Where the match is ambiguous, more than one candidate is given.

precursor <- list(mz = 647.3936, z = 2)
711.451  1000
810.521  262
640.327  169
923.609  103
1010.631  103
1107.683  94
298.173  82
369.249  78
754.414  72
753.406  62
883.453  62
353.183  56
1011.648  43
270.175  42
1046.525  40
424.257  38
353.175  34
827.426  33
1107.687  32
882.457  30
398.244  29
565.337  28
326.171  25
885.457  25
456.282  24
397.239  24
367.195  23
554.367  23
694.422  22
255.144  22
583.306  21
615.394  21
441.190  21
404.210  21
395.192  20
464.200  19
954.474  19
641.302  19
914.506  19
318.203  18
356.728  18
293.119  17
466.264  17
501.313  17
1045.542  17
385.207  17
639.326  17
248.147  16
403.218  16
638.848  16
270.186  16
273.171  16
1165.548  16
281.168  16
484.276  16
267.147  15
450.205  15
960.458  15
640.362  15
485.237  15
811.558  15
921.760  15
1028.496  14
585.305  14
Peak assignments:
y4: 501.313
y6 +PL: 711.451
y7 +V: 810.521
y8 +I: 923.609
y9 +S: 1010.631
y10 +P: 1107.687
b5: 484.276
y6-17: 694.422
b4-18: 353.183
b5-18: 466.264
b6-18: 565.337
a5: 456.282
PSI internal: 298.173
SPSI internal: 385.207
VPLN internal: 424.257
Proposed peptide: VSPSIVPLNVIR, 99%
Modified residues: none
Molecular formula: C59H104N16O16
Precursor error: -6.9 ppm
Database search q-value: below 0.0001
Protein: Taz1-interacting factor 1 (taf1, O14261)
Position in protein: 529-540
Neutral mass: 1292.773 Da
Residues the ladder does not order: V1-S2, P7-L8, N9-R12

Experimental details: Sample species: Schizosaccharomyces pombe 927. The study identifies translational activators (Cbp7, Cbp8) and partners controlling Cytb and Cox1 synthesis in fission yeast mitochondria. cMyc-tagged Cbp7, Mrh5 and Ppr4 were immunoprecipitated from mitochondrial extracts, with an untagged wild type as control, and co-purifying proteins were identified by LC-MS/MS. The sample: material: mitochondria; extract: anti-cMyc immunoprecipitate. Cleaved with trypsin. Source instrument: timsTOF Pro.